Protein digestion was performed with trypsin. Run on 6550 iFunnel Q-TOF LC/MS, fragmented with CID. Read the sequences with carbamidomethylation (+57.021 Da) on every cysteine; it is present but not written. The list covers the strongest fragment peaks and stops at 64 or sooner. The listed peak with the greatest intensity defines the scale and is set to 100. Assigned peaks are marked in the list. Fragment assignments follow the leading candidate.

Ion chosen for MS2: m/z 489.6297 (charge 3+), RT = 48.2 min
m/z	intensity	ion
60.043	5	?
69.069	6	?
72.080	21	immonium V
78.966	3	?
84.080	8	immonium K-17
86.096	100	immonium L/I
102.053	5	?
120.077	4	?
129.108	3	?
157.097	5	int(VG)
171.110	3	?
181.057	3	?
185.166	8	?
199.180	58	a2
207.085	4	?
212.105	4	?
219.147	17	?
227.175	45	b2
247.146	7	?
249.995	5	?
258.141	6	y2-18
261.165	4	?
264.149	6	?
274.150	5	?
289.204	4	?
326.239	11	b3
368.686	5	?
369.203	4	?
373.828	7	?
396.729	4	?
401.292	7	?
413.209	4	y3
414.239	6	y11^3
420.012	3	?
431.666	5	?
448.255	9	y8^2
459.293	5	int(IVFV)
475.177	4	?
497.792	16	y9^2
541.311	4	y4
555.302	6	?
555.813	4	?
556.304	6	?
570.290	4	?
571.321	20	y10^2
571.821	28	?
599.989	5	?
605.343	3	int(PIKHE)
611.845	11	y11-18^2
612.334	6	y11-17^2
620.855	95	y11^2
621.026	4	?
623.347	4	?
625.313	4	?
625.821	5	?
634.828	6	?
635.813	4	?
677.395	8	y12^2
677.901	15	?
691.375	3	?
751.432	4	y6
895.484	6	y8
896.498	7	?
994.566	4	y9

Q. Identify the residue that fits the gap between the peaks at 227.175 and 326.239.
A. The gap equals 99.064 and corresponds to valine (V), which has a residue mass of 99.068.

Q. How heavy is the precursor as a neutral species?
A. 1465.867 Da [(m/z − 1.00728) × 3].

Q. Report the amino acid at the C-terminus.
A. Lysine, K.

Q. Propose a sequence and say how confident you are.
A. IIVFVGSPIKHEK (confidence 99%)